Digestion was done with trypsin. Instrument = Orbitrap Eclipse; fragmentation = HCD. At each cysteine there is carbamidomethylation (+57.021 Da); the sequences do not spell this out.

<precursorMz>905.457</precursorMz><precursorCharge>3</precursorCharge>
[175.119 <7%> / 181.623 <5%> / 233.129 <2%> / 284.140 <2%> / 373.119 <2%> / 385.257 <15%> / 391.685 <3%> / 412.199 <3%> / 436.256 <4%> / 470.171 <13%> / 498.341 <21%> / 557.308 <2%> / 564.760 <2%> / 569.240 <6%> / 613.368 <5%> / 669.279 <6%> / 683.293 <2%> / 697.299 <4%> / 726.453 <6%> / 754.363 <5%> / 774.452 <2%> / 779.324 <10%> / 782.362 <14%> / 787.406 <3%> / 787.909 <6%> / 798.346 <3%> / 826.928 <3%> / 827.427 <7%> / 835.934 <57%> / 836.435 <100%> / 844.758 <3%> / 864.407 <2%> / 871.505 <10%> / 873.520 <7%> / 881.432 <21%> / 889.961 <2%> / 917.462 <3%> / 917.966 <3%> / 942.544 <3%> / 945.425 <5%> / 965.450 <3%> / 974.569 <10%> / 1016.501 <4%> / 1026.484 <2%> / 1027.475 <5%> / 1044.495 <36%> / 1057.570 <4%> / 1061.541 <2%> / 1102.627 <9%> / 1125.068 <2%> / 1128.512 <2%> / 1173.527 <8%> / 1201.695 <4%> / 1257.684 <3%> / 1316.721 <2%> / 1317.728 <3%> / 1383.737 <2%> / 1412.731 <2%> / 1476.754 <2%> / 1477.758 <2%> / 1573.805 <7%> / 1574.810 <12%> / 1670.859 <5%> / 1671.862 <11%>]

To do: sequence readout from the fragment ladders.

Taking the precursor at m/z 905.457 with its charge of 3+, we get a neutral mass of 2713.349 Da.

Here is the y series, read from the C-terminus and starting from water plus a proton (19.018):
y1 175.119: +156.101 = R
y3 385.257: +210.138 = maybe L/I + P; order not shown
y4 498.341: +113.084 = L/I
y5 613.368: +115.027 = D
y6 726.453: +113.085 = L/I
y7 873.520: +147.067 = F
y8 974.569: +101.049 = T
y9 1102.627: +128.058 = Q
y10 1201.695: +99.068 = V
y11 1316.721: +115.026 = D
y12 1476.754: +160.033 = C(+57.02)
y13 1573.805: +97.051 = P
y14 1670.859: +97.054 = P
What remains between the final y ion and the whole peptide (MH+)? 1043.50 = an unresolved gap

b ions, from the N-terminus, starting at a proton (1.007):
b? 669.279: +668.272 = an unresolved gap
b? 782.362: +113.083 = L/I
b? 881.432: +99.070 = V
b? 1044.495: +163.063 = Y

Reading, N- to C-terminus: [gap 668.272]LVYPPCDVQTFLDL[gap 210.138]R (unresolved stretches are given as masses). I and L are not distinguished.

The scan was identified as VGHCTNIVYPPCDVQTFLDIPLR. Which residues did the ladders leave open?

Gap 668.272 -> VGHC[Carbamidomethyl]TN (668.270)
Gap 210.138 -> PL (210.137)
The whole peptide comes to 2713.336 Da, against 2713.349 measured.

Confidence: secure
Annotation: 175.12 y(1) | 373.12 int(PCD) | 385.26 y(3) | 391.69 b(7)^2 | 470.17 int(PPCD) | 498.34 y(4) | 569.24 int(PPCDV) | 613.37 y(5) | 669.28 b(6) | 697.30 int(PPCDVQ) | 726.45 y(6) | 754.36 a(7) | 782.36 b(7) | 787.41 y(13)^2 | 787.91 y(13)^2+i | 798.35 b(14)-17^2 | 826.93 y(14)-18^2 | 827.43 y(14)-17^2 | 835.93 y(14)^2 | 836.44 y(14)^2+i | 864.41 b(8)-17 | 873.52 y(7) | 881.43 b(8) | 917.46 y(15)^2 | 917.97 y(15)^2+i | 974.57 y(8) | 1016.50 a(9) | 1026.48 b(9)-18 | 1027.48 b(9)-17 | 1044.50 b(9) | 1102.63 y(9) | 1201.70 y(10) | 1316.72 y(11) | 1317.73 y(11)+i | 1476.75 y(12) | 1477.76 y(12)+i | 1573.81 y(13) | 1574.81 y(13)+i | 1670.86 y(14)